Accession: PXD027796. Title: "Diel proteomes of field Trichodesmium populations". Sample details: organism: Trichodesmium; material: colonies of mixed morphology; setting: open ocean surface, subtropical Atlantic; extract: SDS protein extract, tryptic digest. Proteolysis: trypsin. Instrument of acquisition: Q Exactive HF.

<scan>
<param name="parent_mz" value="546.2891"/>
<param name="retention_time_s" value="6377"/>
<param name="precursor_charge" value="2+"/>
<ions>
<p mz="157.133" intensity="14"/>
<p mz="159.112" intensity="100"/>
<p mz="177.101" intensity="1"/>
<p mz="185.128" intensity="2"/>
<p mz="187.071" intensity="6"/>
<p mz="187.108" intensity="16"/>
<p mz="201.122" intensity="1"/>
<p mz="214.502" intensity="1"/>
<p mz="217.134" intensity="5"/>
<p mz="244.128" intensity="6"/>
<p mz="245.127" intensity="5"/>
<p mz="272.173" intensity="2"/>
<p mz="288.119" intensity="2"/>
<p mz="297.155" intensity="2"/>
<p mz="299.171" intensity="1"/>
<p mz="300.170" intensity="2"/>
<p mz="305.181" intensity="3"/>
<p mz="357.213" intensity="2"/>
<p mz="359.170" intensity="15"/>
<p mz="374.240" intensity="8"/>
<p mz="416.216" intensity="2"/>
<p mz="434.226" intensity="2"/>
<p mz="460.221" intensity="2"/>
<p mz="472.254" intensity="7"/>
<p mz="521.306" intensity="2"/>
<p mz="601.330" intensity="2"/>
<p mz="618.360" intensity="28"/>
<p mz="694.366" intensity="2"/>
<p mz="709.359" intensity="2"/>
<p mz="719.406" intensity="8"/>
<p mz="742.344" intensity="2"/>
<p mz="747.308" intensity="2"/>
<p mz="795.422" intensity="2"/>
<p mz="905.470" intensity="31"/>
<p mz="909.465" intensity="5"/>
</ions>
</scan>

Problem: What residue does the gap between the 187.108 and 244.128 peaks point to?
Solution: The interval measures 57.020 and matches glycine (G), residue mass 57.021.

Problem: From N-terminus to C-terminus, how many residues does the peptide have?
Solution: Length: 10 residues.

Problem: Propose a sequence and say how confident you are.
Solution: SVGETPFNLK (prob. 99%)

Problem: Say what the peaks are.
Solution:
| m/z | ion |
|---|---|
| 374.240 | y3 |
| 521.306 | y4 |
| 618.360 | y5 |
| 719.406 | y6 |
| 905.470 | y8 |
| 187.108 | b2 |
| 244.128 | b3 |
| 357.213 | y3-NH3 |
| 601.330 | y5-NH3 |
| 416.216 | y7-NH3²⁺ |
| 159.112 | a2 |
| 187.071 | internal GE |
| 217.134 | internal PF-CO |
| 245.127 | internal PF |
| 288.119 | internal GET |
| 359.170 | internal PFN |
| 460.221 | internal TPFN |
| 472.254 | internal PFNL |

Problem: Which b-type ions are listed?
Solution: b2 and b3.

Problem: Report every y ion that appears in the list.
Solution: y3, y4, y5, y6 and y8.

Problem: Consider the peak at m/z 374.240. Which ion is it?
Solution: For m/z 374.240, the assignment is y3: the last 3 residues (NLK), charge 1+.